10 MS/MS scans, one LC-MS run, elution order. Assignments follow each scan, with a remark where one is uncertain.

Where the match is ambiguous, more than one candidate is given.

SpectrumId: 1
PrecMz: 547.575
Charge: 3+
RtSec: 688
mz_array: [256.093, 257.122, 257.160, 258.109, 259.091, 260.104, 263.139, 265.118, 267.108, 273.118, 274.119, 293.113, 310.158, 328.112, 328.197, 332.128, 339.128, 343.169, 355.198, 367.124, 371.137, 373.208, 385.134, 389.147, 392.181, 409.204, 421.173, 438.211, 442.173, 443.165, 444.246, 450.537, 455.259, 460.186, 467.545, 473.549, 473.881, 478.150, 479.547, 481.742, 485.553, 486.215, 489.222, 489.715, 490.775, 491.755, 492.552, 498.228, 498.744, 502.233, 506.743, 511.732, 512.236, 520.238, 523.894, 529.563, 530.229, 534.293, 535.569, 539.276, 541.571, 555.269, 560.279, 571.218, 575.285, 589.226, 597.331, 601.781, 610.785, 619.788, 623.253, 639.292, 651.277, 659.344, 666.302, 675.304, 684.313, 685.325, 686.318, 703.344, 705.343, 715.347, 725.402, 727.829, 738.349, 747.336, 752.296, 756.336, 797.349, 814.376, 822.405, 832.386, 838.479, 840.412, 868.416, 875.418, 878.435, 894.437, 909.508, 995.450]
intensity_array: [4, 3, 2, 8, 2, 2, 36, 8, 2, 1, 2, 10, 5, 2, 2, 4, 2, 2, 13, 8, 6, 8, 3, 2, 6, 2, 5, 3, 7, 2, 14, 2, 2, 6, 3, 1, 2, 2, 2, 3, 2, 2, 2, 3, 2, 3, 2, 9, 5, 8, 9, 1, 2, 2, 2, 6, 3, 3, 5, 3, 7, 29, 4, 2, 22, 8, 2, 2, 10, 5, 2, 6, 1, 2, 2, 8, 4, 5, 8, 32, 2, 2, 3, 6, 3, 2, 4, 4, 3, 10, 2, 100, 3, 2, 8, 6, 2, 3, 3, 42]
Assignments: 502.233 -> y2; 639.292 -> y3; 738.349 -> y4; 875.418 -> y5; 438.211 -> y5++; 506.743 -> y6++; 555.269 -> y7++; 619.788 -> y8++; 684.313 -> y9++; 727.829 -> y10++; 485.553 -> y10+++; 756.336 -> y11++; 747.336 -> b11++; 995.450 -> y6-NH3; 498.228 -> y6-NH3++; 610.785 -> y8-H2O++; 675.304 -> y9-H2O++; 256.093 -> b3-H2O; 385.134 -> b4-H2O; 541.571 -> p-H2O+++
Candidate: EGSEEPHHVHK[+226.0776]E - very likely
Formula: C69H101N21O24S
Taxon: Myxococcus xanthus
Peptide ends: one end was not made by the enzyme

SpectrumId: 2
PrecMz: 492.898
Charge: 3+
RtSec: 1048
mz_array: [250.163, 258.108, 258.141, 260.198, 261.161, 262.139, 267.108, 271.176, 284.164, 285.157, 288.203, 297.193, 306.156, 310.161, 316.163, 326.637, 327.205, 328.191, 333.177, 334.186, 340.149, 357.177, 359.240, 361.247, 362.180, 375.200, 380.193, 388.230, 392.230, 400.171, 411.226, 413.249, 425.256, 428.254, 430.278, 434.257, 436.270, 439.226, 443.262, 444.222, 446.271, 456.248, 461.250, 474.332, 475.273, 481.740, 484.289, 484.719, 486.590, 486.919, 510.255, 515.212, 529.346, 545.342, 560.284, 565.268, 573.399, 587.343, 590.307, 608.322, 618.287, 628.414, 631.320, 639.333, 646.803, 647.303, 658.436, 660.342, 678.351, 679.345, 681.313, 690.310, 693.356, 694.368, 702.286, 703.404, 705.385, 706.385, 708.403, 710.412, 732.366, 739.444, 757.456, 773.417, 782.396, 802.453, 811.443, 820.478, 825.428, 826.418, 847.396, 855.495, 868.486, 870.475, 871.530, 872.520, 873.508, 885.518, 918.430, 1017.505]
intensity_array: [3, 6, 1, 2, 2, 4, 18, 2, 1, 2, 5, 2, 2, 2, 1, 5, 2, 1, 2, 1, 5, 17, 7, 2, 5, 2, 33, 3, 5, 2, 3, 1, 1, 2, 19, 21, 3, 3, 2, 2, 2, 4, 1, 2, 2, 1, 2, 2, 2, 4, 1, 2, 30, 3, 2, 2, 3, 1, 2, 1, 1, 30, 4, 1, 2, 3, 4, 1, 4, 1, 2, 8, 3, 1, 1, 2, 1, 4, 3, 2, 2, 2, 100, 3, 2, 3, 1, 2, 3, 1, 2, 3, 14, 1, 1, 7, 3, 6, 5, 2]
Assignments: 262.139 -> y2; 333.177 -> y3; 565.268 -> y5; 678.351 -> y6; 825.428 -> y7; 481.740 -> y8++; 618.287 -> y11++; 646.803 -> y12++; 690.310 -> y13++; 515.212 -> b6; 326.637 -> b7++; 400.171 -> b8++; 660.342 -> y6-H2O; 681.313 -> y13-H2O++
Candidate: PSGSADHFLMTADK - very likely
Formula: C63H97N17O22S
Taxon: Myxococcus xanthus

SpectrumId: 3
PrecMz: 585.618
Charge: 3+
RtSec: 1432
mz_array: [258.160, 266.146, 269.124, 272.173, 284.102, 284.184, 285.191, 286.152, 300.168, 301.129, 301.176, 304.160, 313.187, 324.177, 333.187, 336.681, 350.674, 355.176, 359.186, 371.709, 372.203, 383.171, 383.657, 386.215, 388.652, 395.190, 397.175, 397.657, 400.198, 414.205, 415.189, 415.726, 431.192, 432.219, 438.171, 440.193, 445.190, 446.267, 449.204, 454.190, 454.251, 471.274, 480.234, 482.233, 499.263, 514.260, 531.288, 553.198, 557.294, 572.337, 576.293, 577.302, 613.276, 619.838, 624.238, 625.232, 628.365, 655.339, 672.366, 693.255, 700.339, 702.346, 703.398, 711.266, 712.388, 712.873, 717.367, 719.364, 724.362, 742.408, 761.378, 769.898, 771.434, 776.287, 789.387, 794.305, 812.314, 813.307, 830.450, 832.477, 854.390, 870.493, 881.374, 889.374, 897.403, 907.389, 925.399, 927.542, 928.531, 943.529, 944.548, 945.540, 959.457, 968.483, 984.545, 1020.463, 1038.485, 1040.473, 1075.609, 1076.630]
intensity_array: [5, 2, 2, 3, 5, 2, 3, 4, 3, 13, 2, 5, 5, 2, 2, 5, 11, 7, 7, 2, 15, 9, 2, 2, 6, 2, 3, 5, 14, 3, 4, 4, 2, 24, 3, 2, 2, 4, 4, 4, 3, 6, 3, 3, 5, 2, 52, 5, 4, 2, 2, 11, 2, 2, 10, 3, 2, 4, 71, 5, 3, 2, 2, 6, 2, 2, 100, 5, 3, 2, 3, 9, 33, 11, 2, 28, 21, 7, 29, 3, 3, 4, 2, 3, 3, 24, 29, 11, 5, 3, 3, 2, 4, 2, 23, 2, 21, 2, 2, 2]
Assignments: 304.160 -> y2; 432.219 -> y3; 531.288 -> y4; 266.146 -> y4++; 717.367 -> y5; 359.186 -> y5++; 830.450 -> y6; 415.726 -> y6++; 943.529 -> y7; 438.171 -> b4; 553.198 -> b5; 624.238 -> b6; 711.266 -> b7; 812.314 -> b8; 925.399 -> b9; 1038.485 -> b10; 286.152 -> y2-H2O; 414.205 -> y3-H2O; 415.189 -> y3-NH3; 514.260 -> y4-NH3; 700.339 -> y5-NH3; 350.674 -> y5-NH3++; 719.364 -> y12-NH3++; 693.255 -> b7-H2O; 794.305 -> b8-H2O; 397.657 -> b8-H2O++; 907.389 -> b9-H2O; 1020.463 -> b10-H2O; 897.403 -> a9; 272.173 -> int(IW-CO); 300.168 -> int(IW)
Candidate: N[+0.9840]GQHDASTLIWVQER - near certain
Formula: C75H115N23O26

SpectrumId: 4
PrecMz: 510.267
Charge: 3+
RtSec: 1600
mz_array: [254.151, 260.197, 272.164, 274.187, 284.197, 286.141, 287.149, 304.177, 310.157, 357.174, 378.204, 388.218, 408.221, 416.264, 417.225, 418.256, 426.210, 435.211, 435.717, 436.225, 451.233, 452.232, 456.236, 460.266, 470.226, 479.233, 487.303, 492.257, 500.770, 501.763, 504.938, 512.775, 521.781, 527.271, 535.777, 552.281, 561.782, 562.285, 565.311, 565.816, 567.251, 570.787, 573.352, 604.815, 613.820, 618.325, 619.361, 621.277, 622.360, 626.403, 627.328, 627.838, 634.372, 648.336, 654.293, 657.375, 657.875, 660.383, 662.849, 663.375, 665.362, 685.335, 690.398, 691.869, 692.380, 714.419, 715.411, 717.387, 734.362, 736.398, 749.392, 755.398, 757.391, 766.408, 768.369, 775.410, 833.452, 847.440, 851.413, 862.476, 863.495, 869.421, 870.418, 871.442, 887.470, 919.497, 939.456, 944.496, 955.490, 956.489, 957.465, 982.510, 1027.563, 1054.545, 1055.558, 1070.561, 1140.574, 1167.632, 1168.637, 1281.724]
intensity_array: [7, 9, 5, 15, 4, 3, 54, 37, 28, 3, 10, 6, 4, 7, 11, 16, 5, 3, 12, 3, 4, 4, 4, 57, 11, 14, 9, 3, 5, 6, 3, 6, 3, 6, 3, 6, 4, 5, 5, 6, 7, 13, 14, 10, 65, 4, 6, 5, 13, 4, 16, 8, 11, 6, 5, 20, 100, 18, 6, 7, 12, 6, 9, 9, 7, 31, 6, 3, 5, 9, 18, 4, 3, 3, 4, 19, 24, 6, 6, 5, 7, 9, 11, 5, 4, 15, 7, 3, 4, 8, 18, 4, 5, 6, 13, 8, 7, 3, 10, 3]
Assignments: -
Candidate: unassigned

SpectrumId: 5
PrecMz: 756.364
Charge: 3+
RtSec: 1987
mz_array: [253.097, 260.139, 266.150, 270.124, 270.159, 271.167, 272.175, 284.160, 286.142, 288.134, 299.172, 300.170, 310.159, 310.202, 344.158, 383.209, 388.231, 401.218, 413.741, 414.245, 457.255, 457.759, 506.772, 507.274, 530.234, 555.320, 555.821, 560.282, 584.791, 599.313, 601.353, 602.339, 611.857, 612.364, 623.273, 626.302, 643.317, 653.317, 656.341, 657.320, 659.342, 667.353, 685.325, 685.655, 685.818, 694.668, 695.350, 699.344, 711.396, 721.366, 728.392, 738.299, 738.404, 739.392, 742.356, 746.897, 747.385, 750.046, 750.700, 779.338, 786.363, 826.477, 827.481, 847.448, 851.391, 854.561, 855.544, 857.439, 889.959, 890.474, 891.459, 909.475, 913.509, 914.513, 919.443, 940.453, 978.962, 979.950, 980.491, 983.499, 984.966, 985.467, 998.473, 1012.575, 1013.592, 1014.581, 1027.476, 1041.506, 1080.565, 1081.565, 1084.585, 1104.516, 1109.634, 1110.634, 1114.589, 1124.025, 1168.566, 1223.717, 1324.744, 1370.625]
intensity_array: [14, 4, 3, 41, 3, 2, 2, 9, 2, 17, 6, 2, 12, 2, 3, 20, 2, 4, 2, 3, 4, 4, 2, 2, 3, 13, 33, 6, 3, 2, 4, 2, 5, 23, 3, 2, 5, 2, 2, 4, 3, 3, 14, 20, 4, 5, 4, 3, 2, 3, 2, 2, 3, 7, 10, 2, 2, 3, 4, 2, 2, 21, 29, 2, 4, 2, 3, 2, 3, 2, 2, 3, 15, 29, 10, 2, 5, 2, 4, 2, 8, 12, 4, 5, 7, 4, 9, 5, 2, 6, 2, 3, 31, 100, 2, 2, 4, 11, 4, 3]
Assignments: 623.273 -> y4; 738.299 -> y5; 851.391 -> y6; 998.473 -> y7; 1168.566 -> y9; 584.791 -> y9++; 1370.625 -> y11; 685.818 -> y11++; 742.356 -> y12++; 919.443 -> y13++; 984.966 -> y14++; 1041.506 -> y15++; 299.172 -> b3; 750.700 -> p-NH3+++; 985.467 -> y14++ isotope
Candidate: ANIMK[+226.0776]LSDGLFLDC[+57.0215]C[+57.0215]RK - toss-up

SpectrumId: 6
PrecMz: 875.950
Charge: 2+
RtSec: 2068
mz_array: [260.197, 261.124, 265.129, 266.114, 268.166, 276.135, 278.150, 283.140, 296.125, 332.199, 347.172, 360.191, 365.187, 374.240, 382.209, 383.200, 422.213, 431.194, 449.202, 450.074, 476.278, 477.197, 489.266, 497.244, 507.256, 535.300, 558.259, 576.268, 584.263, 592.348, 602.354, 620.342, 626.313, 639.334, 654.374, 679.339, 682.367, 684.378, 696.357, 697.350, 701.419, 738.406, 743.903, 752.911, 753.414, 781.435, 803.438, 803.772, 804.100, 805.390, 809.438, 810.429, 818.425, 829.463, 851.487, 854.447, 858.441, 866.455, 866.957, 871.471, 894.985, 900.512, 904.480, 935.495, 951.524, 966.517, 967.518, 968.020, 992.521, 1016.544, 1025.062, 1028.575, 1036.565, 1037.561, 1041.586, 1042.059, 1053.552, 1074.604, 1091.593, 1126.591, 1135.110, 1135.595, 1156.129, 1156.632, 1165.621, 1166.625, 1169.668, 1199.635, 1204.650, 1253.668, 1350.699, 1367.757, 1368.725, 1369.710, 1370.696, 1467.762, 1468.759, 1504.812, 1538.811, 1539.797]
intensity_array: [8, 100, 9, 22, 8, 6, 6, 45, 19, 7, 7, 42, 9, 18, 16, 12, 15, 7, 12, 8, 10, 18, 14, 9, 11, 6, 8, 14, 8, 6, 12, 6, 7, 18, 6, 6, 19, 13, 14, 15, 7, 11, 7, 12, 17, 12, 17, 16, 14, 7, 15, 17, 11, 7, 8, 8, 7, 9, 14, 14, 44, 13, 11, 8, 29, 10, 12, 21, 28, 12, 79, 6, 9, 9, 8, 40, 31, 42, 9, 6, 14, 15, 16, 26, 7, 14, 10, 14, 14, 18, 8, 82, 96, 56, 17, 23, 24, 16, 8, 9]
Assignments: 260.197 -> y2; 476.278 -> y4; 639.334 -> y5; 738.406 -> y6; 851.487 -> y7; 966.517 -> y8; 1053.552 -> y9; 1166.625 -> y10; 1253.668 -> y11; 1467.762 -> y13; 1538.811 -> y14; 818.425 -> y15++; 283.140 -> b3; 382.209 -> b4; 497.244 -> b5; 584.263 -> b6; 697.350 -> b7; 1350.699 -> y12-H2O; 265.129 -> b3-H2O; 266.114 -> b3-NH3; 365.187 -> b4-NH3; 679.339 -> b7-H2O; 866.455 -> p-H2O++; 866.957 -> p-H2O++ isotope; 967.518 -> y8 isotope; 1468.759 -> y13 isotope
Candidate: NPAVDSLSDIVYSELK with an M+1 precursor - near certain
Formula: C77H124N18O28

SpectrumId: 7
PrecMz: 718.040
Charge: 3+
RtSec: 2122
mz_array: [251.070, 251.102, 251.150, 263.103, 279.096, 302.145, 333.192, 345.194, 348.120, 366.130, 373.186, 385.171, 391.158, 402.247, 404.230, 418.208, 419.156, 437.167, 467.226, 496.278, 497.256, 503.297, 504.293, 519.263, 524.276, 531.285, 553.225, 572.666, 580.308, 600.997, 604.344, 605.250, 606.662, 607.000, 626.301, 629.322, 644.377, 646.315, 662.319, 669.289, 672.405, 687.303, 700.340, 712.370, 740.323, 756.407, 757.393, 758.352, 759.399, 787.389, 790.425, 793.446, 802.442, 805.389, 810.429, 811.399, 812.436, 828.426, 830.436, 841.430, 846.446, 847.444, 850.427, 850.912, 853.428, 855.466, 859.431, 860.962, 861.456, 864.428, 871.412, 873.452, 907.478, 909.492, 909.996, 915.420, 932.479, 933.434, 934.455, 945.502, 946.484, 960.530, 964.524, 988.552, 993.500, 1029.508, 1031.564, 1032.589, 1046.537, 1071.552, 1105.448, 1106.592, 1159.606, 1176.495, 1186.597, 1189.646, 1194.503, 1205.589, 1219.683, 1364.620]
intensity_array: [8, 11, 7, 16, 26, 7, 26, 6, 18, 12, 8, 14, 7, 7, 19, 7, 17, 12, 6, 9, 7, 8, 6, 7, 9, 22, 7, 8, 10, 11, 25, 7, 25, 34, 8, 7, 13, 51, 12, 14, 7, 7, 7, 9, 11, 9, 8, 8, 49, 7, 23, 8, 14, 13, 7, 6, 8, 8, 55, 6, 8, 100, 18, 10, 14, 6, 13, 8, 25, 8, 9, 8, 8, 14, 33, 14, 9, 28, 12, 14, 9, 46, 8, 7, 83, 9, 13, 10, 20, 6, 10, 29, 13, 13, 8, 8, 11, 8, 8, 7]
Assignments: 402.247 -> y3; 531.285 -> y4; 646.315 -> y5; 759.399 -> y6; 830.436 -> y7; 993.500 -> y8; 497.256 -> y8++; 1106.592 -> y9; 1219.683 -> y10; 418.208 -> b5; 519.263 -> b6; 805.389 -> b9; 933.434 -> b10; 1046.537 -> b11; 1159.606 -> b12; 812.436 -> y7-H2O; 859.431 -> y15-NH3++; 915.420 -> b10-H2O; 1029.508 -> b11-NH3; 712.370 -> p-NH3+++
Candidate: AFAGATTGQQLLYALDEQVR - near certain
Formula: C95H150N26O31
Peptide ends: one end was not made by the enzyme

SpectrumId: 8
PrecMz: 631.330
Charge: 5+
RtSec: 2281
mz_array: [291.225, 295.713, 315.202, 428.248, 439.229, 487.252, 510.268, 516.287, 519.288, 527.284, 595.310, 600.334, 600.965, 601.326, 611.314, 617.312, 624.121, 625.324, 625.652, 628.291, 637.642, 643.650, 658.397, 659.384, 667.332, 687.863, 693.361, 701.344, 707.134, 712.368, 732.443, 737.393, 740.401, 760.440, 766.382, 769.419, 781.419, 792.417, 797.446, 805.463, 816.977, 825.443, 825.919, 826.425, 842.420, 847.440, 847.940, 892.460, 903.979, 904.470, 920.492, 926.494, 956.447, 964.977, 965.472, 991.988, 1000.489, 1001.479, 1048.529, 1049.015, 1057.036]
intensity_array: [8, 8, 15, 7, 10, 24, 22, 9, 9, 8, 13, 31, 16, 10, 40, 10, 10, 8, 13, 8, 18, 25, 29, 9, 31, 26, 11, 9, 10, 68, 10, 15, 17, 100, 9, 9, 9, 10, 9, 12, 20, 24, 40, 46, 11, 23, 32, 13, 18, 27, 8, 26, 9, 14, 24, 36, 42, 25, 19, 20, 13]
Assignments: 439.229 -> y3; 510.268 -> y4; 611.314 -> y5; 712.368 -> y6; 825.443 -> y7; 926.494 -> y8; 693.361 -> b6; 792.417 -> b14++; 964.977 -> b17++; 643.650 -> b17+++; 1000.489 -> b18++; 667.332 -> b18+++; 1057.036 -> b19++; 487.252 -> b9-NH3++; 956.447 -> b17-NH3++; 991.988 -> b18-NH3++; 1048.529 -> b19-NH3++; 965.472 -> b17++ isotope
Candidate: QLKEHGLSPDHIDITDEALLTLTTAYTR with an M+1 precursor - very likely
Formula: C138H223N37O47

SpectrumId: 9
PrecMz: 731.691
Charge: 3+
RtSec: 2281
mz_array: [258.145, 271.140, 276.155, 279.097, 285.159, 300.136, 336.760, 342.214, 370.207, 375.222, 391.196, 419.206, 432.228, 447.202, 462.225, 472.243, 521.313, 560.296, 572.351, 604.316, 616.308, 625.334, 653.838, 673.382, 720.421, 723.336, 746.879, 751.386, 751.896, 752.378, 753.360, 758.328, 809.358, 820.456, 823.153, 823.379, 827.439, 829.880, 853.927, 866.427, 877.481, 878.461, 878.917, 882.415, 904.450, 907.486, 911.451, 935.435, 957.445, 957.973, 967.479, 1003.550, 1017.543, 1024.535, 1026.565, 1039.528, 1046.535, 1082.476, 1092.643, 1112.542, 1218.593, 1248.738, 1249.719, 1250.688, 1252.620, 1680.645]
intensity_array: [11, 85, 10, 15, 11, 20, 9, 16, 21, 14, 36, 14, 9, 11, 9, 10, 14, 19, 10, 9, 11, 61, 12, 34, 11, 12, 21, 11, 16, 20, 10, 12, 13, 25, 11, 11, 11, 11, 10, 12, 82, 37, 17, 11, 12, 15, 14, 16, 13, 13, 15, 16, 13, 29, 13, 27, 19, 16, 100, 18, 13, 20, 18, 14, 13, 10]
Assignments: 276.155 -> y2; 375.222 -> y3; 560.296 -> y5; 673.382 -> y6; 820.456 -> y7; 877.481 -> y8; 1024.535 -> y9; 1252.620 -> y11; 391.196 -> b3; 258.145 -> y2-H2O
Candidate: LNYLSAMM[+15.9949]NNFGFLNAVEK with an M+1 precursor - toss-up; alternatively LNYLSAM[+15.9949]MNNFGFLNAVEK with an M+1 precursor - toss-up
Taxon: Myxococcus xanthus

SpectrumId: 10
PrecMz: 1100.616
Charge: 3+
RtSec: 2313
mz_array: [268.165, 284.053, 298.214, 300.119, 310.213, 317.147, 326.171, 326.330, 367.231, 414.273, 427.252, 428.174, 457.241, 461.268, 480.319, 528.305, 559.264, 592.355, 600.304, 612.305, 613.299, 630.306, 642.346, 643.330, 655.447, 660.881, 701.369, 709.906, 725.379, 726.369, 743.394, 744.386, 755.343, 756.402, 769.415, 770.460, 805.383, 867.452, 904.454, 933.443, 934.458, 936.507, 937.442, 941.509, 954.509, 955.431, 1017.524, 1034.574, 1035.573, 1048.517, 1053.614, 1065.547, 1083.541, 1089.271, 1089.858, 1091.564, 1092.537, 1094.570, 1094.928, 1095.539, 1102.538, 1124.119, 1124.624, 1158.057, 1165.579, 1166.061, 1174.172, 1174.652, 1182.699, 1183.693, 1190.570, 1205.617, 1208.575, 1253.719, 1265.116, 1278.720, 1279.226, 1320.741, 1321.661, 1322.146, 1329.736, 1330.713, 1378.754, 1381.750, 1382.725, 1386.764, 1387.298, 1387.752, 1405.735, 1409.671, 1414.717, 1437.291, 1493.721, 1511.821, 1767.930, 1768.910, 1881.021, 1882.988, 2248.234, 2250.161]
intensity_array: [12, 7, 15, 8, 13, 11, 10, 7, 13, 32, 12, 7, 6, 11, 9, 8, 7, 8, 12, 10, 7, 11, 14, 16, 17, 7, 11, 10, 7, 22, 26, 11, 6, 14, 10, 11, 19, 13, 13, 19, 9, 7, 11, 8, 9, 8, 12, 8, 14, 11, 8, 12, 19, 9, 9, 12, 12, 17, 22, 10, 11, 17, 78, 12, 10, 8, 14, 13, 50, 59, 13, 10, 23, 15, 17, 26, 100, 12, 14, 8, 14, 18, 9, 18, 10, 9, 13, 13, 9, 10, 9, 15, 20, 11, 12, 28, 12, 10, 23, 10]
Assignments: 414.273 -> y4; 655.447 -> y6; 1182.699 -> y11; 1253.719 -> y12; 1511.821 -> y14; 756.402 -> y14++; 1768.910 -> y17; 941.509 -> y18++; 2248.234 -> y22; 1124.624 -> y22++; 1174.172 -> y23++; 1279.226 -> y25++; 1329.736 -> y26++; 1386.764 -> y27++; 1437.291 -> y28++; 298.214 -> b3; 427.252 -> b4; 528.305 -> b5; 642.346 -> b6; 743.394 -> b7; 1320.741 -> y26-H2O++; 725.379 -> b7-H2O; 726.369 -> b7-NH3; 936.507 -> b9-NH3; 1034.574 -> b10-H2O; 1035.573 -> b10-NH3; 1094.928 -> p-NH3+++; 268.165 -> int(PVA); 310.213 -> int(PIV); 317.147 -> int(TNT); 480.319 -> int(PVAVI); 1183.693 -> y11 isotope
Candidate: LALETNTPIVPVAVIGAEEQ[+0.9840]APALMDLKPVAK - likely

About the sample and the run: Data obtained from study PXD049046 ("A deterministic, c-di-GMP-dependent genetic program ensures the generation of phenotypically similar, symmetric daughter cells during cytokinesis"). The sample was sourced from Myxococcus xanthus. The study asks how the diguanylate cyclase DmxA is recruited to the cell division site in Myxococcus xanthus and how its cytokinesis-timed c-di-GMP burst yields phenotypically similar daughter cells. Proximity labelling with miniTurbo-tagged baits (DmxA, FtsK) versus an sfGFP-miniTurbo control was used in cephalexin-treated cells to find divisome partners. Sample details: material: cells; treatment: biotin 100 µM and cephalexin 35 µg/ml; time: 4 h; medium: 1% CTT liquid medium; extract: streptavidin enrichment of biotinylated proteins, on-bead tryptic digest. Digestion: trypsin. Acquisition details: instrument Orbitrap Exploris 480, fragmentation HCD.